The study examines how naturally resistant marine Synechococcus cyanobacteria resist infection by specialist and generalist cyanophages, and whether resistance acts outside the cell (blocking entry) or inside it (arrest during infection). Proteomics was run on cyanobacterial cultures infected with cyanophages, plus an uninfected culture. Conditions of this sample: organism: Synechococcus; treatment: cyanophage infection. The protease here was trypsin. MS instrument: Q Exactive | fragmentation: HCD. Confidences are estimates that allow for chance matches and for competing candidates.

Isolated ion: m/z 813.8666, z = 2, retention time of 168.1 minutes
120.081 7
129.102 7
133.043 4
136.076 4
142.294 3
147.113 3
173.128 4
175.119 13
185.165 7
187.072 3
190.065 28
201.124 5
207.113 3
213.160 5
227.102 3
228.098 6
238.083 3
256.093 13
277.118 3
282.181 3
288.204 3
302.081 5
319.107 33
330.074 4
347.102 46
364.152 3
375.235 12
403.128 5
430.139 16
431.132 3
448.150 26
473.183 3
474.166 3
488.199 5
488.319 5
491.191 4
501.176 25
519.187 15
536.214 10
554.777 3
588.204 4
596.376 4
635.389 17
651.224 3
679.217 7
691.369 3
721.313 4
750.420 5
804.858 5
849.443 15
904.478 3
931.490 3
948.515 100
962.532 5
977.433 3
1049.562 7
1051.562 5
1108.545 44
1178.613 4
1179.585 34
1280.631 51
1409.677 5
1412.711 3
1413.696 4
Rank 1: [Carbamidomethyl]-C[Carbamidomethyl]ETAC[Carbamidomethyl]PTDFLSIR (confidence 0.90)
Molecular formula: C67H107N19O24S2 | Calculated monoisotopic mass: 1625.7178 Da | Mass error: +0.5 ppm | Explained intensity: 76% | Bond coverage: 11 of 12 | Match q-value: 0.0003
Annotated peaks: F immonium 120.081, C(cam) immonium 133.043, internal LS-CO 173.128, y1 175.119, a1 190.065, internal LS 201.124, y2 288.204, a2 319.107, b2 347.102, internal TDF 364.152, y3 375.235, b3-H2O 430.139, b3 448.150, internal C[Carbamidomethyl]PTD 474.166, y4 488.319, a4 491.191, b4-H2O 501.176, b4 519.187, y9^2 554.777, y5 635.389, a5 651.224, b5 679.217, y6 750.420, parent-H2O^2 804.858, y8-NH3 931.490, y8 948.515, y9 1108.545, y10 1179.585, y11 1280.631, y12 1409.677